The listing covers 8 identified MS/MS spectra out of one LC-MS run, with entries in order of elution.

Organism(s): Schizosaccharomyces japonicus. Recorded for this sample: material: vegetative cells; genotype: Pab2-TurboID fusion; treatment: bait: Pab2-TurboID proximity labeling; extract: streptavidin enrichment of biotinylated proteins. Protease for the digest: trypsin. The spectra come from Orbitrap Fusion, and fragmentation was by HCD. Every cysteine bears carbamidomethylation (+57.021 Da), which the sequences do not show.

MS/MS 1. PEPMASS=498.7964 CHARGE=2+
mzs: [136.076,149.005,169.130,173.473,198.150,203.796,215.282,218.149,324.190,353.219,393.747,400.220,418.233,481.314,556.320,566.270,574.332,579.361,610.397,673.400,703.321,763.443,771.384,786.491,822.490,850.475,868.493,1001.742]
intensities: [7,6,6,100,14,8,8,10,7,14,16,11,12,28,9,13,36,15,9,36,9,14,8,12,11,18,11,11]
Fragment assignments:
y4: 418.233
y5 +R: 574.332
y6 +V: 673.400
y7 +I: 786.491
y7²⁺: 393.747
b3 +[-17.0265]-QVI: 324.190
b5 +VR: 579.361
b7 +PS: 763.443
b8 +S: 850.475
y4-H2O: 400.220
y5-H2O: 556.320
a8: 822.490
Best hit: [-17.0265]-QVIVRPSSK
Estimated confidence: 0.99

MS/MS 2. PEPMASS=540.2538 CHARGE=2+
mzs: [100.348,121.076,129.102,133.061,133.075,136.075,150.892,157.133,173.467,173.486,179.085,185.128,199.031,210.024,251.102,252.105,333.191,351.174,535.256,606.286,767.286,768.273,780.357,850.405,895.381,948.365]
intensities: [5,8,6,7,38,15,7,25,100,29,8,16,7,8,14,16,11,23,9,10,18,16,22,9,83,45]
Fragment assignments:
y2 +WK: 333.191
y4 +SD: 535.256
y5 +A: 606.286
y7 +SS: 780.357
y8 +D: 895.381
b2 +AL: 185.128
y1-H2O: 129.102
a2: 157.133
Best hit: ALDSSASDWK
Estimated confidence: 0.99

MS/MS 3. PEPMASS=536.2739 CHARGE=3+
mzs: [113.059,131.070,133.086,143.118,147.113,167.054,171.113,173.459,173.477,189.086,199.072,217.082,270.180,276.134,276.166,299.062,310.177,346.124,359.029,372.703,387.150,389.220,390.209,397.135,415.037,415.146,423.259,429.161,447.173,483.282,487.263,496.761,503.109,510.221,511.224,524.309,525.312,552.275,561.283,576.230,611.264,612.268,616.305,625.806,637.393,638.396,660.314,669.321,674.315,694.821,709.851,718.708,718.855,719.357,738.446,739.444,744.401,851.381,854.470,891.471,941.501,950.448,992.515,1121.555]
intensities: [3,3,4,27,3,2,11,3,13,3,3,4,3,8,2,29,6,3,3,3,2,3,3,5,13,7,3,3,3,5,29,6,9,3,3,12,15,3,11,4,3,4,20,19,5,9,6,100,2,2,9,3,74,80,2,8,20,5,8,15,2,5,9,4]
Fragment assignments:
y3 +SQR: 390.209
y4 +P: 487.263
y5 +E: 616.305
y6 +K: 744.401
y6²⁺: 372.703
y7 +F: 891.471
y8 +T: 992.515
y8²⁺: 496.761
y9 +E: 1121.555
y9²⁺: 561.283
y10²⁺ +E: 625.806
y11²⁺ +S: 669.321
y12²⁺ +V: 718.855
b2 +GL: 171.113
b3 +V: 270.180
y11-H2O²⁺: 660.314
y12-H2O²⁺: 709.851
a2: 143.118
int. SE-CO: 189.086
int. SE-H2O: 199.072
int. SE: 217.082
int. SEE: 346.124
int. SEET: 447.173
y12²⁺ isotope: 719.357
Best hit: GLVSEETFKEPSQR
Estimated confidence: 0.99

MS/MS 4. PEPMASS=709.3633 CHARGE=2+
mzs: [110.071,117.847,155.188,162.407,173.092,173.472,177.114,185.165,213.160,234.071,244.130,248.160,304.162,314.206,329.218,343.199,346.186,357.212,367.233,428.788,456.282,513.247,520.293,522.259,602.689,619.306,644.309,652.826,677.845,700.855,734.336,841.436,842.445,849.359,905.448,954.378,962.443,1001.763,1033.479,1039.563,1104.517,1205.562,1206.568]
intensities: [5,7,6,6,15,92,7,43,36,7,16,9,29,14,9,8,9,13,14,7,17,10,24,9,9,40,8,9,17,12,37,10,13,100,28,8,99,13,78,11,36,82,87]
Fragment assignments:
y2 +ER: 304.162
y5 +SLD: 619.306
y6 +D: 734.336
y7 +D: 849.359
y8 +I: 962.443
y9 +A: 1033.479
y10 +A: 1104.517
y11 +T: 1205.562
y12²⁺ +V: 652.826
b2 +IV: 213.160
b3 +T: 314.206
b5 +AA: 456.282
y12-NH3²⁺: 644.309
b4-H2O: 367.233
a2: 185.165
precursor-NH3²⁺: 700.855
int. TA: 173.092
int. TAA: 244.130
int. VTAA: 343.199
int. TAAI: 357.212
y11 isotope: 1206.568
Best hit: IVTAAIDDSLDER
Estimated confidence: 0.99

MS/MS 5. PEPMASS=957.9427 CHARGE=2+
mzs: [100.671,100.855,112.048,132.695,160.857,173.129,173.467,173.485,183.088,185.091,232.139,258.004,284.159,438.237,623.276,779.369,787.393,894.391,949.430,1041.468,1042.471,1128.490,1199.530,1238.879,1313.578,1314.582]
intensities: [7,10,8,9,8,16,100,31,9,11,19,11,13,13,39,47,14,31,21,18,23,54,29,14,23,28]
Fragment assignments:
y2 +GR: 232.139
y5 +EFD: 623.276
y7 +GV: 779.369
y8 +D: 894.391
y9 +F: 1041.468
y10 +S: 1128.490
y11 +A: 1199.530
y12 +N: 1313.578
b8: 787.393
b3-H2O: 284.159
a2: 173.129
precursor-NH3²⁺: 949.430
y9 isotope: 1042.471
y12 isotope: 1314.582
Best hit: TVTTAQNASFDGVEFDGR
Estimated confidence: 0.90

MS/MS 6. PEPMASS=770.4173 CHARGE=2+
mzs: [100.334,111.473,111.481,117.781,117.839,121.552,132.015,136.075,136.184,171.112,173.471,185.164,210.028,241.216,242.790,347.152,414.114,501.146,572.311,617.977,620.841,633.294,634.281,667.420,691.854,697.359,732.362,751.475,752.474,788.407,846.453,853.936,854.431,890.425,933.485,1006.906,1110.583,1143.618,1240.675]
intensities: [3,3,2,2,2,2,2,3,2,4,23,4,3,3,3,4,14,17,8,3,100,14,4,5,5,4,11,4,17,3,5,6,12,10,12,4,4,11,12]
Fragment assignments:
y7: 846.453
y8 +S: 933.485
y10 +PI: 1143.618
y10²⁺: 572.311
y11 +P: 1240.675
y11²⁺: 620.841
b2 +VA: 171.112
Best hit: VAEPPISLSEEIQK
Estimated confidence: 0.90

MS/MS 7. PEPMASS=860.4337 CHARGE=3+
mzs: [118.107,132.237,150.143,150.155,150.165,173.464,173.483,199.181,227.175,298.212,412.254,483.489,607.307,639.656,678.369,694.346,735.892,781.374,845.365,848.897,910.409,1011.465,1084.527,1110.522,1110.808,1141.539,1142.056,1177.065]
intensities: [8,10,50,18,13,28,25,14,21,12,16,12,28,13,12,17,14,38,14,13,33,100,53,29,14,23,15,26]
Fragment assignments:
y5: 607.307
y6 +S: 694.346
y7 +S: 781.374
y8 +E: 910.409
y9 +T: 1011.465
y10 +V: 1110.522
y20²⁺: 1084.527
y21²⁺ +N: 1141.539
y22²⁺ +A: 1177.065
b2 +LL: 227.175
b3 +A: 298.212
b4 +N: 412.254
a2: 199.181
Best hit: LLANPGEAKEEFGLVTESSPEYAK
Estimated confidence: 0.90

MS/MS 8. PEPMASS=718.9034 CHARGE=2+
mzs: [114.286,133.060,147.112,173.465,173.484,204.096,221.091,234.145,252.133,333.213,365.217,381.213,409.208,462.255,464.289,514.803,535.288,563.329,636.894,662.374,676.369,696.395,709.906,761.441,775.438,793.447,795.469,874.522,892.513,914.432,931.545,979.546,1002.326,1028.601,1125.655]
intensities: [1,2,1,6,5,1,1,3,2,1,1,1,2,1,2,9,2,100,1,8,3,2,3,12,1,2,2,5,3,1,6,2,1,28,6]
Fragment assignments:
y1 +K: 147.112
y2 +S: 234.145
y3 +V: 333.213
y4 +E: 462.255
y6 +VT: 662.374
y7 +V: 761.441
y8 +L: 874.522
y9 +G: 931.545
y10 +P: 1028.601
y10²⁺: 514.803
y11 +P: 1125.655
y11²⁺: 563.329
b4: 409.208
b7 +PGL: 676.369
b8 +V: 775.438
a4: 381.213
precursor-H2O²⁺: 709.906
int. PPG: 252.133
int. LPPG: 365.217
int. PPGLV: 464.289
Best hit: [-17.0265]-QSLPPGLVVTEVSK
Estimated confidence: 0.99